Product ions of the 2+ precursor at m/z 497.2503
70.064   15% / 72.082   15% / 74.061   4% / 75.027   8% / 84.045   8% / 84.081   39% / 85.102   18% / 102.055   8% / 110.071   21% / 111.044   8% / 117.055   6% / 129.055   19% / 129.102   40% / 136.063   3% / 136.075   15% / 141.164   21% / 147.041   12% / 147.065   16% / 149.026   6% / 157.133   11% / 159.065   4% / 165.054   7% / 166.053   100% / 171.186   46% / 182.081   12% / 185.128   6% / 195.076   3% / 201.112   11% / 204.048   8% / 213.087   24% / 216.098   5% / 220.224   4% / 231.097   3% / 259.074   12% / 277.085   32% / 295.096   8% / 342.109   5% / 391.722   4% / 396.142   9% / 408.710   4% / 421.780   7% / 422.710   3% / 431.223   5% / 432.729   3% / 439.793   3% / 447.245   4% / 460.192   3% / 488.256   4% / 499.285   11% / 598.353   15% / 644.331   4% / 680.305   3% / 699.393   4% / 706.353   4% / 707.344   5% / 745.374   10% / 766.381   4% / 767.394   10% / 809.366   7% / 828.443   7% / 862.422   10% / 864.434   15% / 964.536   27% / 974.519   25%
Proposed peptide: LAKGEVTEM(ox)
How sure: 99%
Modified residues: oxidation on M9
Elemental formula: C41H72N10O16S
Error: +1.2 ppm
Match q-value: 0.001
Protein: Signal peptide peptidase (HM13, Q8TCT9)
Position in protein: 335-343
Assigned peaks:
166.053: y1
84.081: imm(K-NH3)
277.085: y2-H2O
72.082: imm(V)
598.353: b6
499.285: b5
157.133: a2
745.374: y7-CH4SO
396.142: y3
102.055: imm(E)
84.045: imm(E-H2O)
295.096: y2
809.366: y7
828.443: b8
185.128: b2
699.393: b7
74.061: imm(T)
231.097: y2-CH4SO

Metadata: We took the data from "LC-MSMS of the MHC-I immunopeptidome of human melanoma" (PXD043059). Origin (species): Homo sapiens. Sample details: extract: MHC class I immunoprecipitated peptides. Take into account that no protease digestion was applied to these peptides. The data come from orbitrap.